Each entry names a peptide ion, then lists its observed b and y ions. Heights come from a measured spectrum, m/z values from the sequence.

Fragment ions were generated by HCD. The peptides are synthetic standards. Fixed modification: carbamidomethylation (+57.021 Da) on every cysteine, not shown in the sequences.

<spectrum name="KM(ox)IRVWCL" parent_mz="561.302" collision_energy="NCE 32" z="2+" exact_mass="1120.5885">
<productMz>132.102 276.138 292.133 415.739 478.212 495.754 545.323 644.391 733.381 830.471 846.465 993.501</productMz>
<i>26 8 68 14 6 48 13 18 34 36 100 83</i>
<label>"y1" "b2" "y2" "b6 2+" "y3" "b7 2+" "b4" "b5" "y5" "b6" "y6" "y7"</label>
</spectrum>

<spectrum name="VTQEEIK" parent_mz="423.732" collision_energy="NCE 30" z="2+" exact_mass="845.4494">
<productMz>147.113 201.123 260.197 329.182 374.198 389.239 458.225 518.282 587.267 646.341 747.388</productMz>
<i>81 36 30 3 5 11 5 33 16 63 100</i>
<label>"y1" "b2" "y2" "b3" "y6 2+" "y3" "b4" "y4" "b5" "y5" "y6"</label>
</spectrum>

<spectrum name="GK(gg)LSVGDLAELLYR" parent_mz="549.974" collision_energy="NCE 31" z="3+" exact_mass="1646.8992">
<productMz>175.119 226.137 282.679 300.167 338.182 347.200 382.719 386.203 413.251 439.261 442.745 451.266 478.264 500.283 564.350 599.351 656.373 693.393 764.430 771.400 877.514 884.484 955.521 992.541 1049.563 1084.563 1197.647</productMz>
<i>14 1 3 8 37 1 2 8 12 3 7 52 2 6 69 14 5 100 75 62 6 26 12 2 6 14 4</i>
<label>"y1" "y3 2+" "y4 2+" "b2" "y2" "y5 2+" "y6 2+" "b7 2+" "b3" "y7 2+" "b8 2+" "y3" "b9 2+" "b4" "y4" "b5" "b6" "y5" "y6" "b7" "y7" "b8" "b9" "y8" "y9" "b10" "b11"</label>
</spectrum>

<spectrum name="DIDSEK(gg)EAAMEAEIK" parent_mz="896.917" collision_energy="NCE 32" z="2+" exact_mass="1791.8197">
<productMz>147.113 229.118 260.197 344.145 389.239 431.177 460.277 589.319 617.311 720.360 725.348 791.397 862.434 991.477 1233.614 1362.657 1564.716</productMz>
<i>38 45 48 37 18 13 33 36 21 39 9 59 77 100 34 10 11</i>
<label>"y1" "b2" "y2" "b3" "y3" "b4" "y4" "y5" "y10 2+" "y6" "y12 2+" "y7" "y8" "y9" "y10" "y11" "y13"</label>
</spectrum>

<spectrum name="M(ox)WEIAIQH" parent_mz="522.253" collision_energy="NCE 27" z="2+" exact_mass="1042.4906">
<productMz>156.077 284.135 334.122 397.219 463.165 468.257 576.249 581.341 647.286 710.383 760.370 896.462</productMz>
<i>100 14 32 12 27 30 5 34 8 43 4 10</i>
<label>"y1" "y2" "b2" "y3" "b3" "y4" "b4" "y5" "b5" "y6" "b6" "y7"</label>
</spectrum>

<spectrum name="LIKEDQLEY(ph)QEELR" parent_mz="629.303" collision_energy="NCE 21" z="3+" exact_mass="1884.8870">
<productMz>175.119 227.175 288.203 364.203 417.246 420.745 459.192 485.266 523.713 546.288 580.255 606.781 670.810 674.347 727.398 735.332 766.319 799.853 830.367 840.483 886.909 917.376 969.525 1046.419</productMz>
<i>13 21 7 6 7 17 5 31 26 29 32 25 15 25 24 16 4 11 100 18 26 43 15 23</i>
<label>"y1" "b2" "y2" "b6 2+" "y3" "b7 2+" "y6 2+" "b8 2+" "y7 2+" "y4" "y8 2+" "b9 2+" "b10 2+" "y5" "b6" "b11 2+" "y11 2+" "b12 2+" "y12 2+" "b7" "y13 2+" "y6" "b8" "y7"</label>
</spectrum>

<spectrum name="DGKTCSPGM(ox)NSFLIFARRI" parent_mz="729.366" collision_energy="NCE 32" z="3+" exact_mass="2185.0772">
<productMz>132.102 173.056 288.203 301.151 331.708 388.250 402.198 444.793 518.327 561.843 562.229 576.226 618.864 649.261 662.410 720.893 769.419 812.935 892.950 943.474</productMz>
<i>7 3 5 37 2 2 59 2 2 5 14 3 8 20 3 15 100 66 71 95</i>
<label>"y1" "b2" "y2" "b3" "y5 2+" "y6 2+" "b4" "y7 2+" "y8 2+" "y9 2+" "b5" "b11 2+" "y10 2+" "b6" "y5" "y12 2+" "y13 2+" "y14 2+" "y15 2+" "y16 2+"</label>
</spectrum>

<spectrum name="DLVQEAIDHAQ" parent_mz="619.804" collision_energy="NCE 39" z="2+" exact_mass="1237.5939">
<productMz>147.076 218.114 229.118 328.187 355.172 456.245 470.199 583.283 585.288 654.321 656.325 783.363 911.422 1010.490</productMz>
<i>8 10 100 12 42 1 35 13 1 22 2 16 7 4</i>
<label>"y1" "y2" "b2" "b3" "y3" "b4" "y4" "y5" "b5" "y6" "b6" "y7" "y8" "y9"</label>
</spectrum>